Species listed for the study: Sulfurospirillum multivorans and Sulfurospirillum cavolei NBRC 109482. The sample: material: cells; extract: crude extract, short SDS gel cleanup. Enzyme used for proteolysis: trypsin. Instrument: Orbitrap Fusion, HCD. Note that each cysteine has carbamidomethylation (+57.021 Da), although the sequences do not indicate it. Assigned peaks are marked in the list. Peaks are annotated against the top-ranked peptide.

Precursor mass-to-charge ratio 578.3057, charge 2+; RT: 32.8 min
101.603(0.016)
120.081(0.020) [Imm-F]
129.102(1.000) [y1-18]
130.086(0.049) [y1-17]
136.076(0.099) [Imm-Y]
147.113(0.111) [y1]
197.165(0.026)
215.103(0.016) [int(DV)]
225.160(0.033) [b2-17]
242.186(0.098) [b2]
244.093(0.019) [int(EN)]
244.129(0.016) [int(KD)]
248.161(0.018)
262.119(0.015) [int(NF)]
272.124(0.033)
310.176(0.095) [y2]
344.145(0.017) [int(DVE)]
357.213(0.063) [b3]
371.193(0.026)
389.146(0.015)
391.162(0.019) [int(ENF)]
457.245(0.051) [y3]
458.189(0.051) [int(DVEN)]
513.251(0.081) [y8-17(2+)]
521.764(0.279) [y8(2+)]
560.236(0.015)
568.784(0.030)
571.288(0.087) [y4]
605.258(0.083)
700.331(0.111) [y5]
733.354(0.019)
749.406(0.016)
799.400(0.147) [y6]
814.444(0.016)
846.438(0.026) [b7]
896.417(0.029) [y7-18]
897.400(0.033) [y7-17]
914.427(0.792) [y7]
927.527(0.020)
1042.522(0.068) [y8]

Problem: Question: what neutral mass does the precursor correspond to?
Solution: The calculation (m/z − 1.00728) × 2 returns 1154.597 Da.

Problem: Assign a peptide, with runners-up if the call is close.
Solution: LKDVENFYK
Chance of being right: 0.99
Competing matches: none

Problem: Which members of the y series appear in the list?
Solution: y1, y2, y3, y4, y5, y6, y7 and y8.

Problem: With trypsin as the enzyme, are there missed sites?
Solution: missed=1; after K2.

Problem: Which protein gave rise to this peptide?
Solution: Zinc protease-like protein (SMUL_1087, A0AA86DXR4, Sulfurospirillum multivorans), residues 172 to 180.

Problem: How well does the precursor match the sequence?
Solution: The m/z calculates to 578.3059, so the error is -0.3 ppm.